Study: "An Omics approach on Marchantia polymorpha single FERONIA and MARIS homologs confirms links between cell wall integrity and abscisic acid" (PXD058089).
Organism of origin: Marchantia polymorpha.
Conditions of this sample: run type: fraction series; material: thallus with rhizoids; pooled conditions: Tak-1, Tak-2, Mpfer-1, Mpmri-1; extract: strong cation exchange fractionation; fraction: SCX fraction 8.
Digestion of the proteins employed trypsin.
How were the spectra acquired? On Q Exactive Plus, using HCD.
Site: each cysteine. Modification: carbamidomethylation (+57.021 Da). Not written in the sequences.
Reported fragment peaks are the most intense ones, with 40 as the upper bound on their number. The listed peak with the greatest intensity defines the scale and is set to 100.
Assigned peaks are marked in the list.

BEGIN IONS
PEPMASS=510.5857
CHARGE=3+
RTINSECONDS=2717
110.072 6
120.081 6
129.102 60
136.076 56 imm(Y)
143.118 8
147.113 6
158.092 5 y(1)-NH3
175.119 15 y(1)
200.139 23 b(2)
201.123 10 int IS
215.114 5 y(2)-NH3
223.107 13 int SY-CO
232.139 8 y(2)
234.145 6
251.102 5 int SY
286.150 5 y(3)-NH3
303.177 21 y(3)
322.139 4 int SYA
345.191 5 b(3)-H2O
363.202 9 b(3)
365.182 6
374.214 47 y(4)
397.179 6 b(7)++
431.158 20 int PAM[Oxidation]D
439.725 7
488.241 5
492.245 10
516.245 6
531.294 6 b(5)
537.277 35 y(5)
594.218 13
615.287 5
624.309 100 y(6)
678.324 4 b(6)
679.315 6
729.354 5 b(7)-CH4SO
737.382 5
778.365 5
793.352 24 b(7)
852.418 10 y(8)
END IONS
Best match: AKYPAM[Oxidation]DISYAAGR
How sure: near certain
Mods: oxidation on M6
Elemental formula: C67H104N18O21S
Theoretical neutral mass: 1528.7344 Da
Error: +0.6 ppm
Share of listed intensity explained: 74%
Backbone bonds with an ion: 11 of 13
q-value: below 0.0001
Neutral mass: 1528.735 Da